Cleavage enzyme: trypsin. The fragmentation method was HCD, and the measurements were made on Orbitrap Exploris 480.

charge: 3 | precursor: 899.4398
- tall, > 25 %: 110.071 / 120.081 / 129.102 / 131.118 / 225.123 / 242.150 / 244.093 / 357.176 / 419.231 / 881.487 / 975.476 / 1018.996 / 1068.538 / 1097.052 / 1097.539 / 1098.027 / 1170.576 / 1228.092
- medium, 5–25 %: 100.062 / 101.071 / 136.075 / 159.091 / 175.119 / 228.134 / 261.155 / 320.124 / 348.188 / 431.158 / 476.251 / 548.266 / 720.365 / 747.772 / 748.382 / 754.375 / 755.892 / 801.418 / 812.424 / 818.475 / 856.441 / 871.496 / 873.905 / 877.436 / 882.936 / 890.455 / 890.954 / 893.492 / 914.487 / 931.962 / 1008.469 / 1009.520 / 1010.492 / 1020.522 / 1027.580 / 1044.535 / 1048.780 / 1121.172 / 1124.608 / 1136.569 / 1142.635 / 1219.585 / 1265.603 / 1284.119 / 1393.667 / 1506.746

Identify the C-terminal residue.
Lysine [K].

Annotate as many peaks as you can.
261.16 (y2 +NK), 348.19 (y3 +S), 419.23 (y4 +A), 548.27 (y5 +E), 748.38 (y7 +SL), 877.44 (y8 +E), 1008.47 (y9 +M), 1136.57 (y10 +K), 1265.60 (y11 +E), 1393.67 (y12 +Q), 1506.75 (y13 +I), 931.96 (y16 2+ +VQE), 975.48 (y17 2+ +S), 1019.00 (y18 2+ +S), 1068.54 (y19 2+ +V), 1097.05 (y20 2+ +G), 1170.58 (y21 2+ +F), 1228.09 (y22 2+ +D), 242.15 (b2 +LQ), 357.18 (b3 +D), 129.10 (y1-H2O), 873.91 (y15-NH3 2+), 1010.49 (y18-NH3 2+), 1219.59 (y22-NH3 2+), 225.12 (b2-NH3), 228.13 (internal VQ), 244.09 (internal QD), 320.12 (internal DFG), 101.07 (Imm-Q), 120.08 (Imm-F)

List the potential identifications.
LQDFGVSSVQEIQEKMESLEASNK
Reliability: 99%